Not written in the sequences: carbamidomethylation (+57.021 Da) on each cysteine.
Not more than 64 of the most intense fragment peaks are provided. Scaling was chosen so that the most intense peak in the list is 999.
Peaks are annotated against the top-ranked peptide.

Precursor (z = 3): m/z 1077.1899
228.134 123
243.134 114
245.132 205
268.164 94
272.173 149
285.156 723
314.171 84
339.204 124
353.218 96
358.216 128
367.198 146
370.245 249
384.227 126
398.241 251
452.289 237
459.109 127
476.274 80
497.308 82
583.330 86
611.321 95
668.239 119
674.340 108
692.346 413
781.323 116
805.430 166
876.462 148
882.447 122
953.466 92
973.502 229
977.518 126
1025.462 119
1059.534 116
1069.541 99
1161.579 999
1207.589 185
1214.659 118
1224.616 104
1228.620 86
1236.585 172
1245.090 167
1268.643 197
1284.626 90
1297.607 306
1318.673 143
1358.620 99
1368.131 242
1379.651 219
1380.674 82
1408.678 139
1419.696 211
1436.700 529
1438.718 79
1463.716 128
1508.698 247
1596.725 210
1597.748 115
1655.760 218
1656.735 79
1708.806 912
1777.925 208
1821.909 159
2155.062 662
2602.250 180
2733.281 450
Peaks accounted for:
476.27	y4
692.35	y6 +SE
805.43	y7 +I
876.46	y8 +A
977.52	y9 +T
1207.59	y11 +TE
1379.65	y13 +GD
1508.70	y14 +E
1708.81	y16 +SI
1821.91	y17 +I
1245.09	y22 2+
2602.25	y23 +L
2733.28	y24 +M
285.16	b3 +LGN
398.24	b4 +L
497.31	b5 +V
1408.68	b12
674.34	y6-H2O
1358.62	y24-NH3 2+
611.32	b6-NH3
370.25	a4
1380.67	a12
384.23	int(GNLV)
Proposed sequence: LGNLVMLWDDNHISIEGDTETAISEDTIK (0.99)
PTMs: none
Formula: C139H221N35O51S
Monoisotopic mass: 3228.5496 Da
Explained intensity: 41%
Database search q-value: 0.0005
Protein's organism: Streptomyces rimosus
Measured neutral mass: 3228.548 Da
Order not fixed by the main ion series: L1-N3, W8-H12, S14-I15, G17-D18, T19-E20, S24-E25, D26-K29

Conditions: The sample material stems from Streptomyces rimosus subsp. rimosus. Recorded for this sample: material: cells. Digestion protease: trypsin. Acquired on Q Exactive HF. The software merged each recognised isotope cluster into one peak at charge 1.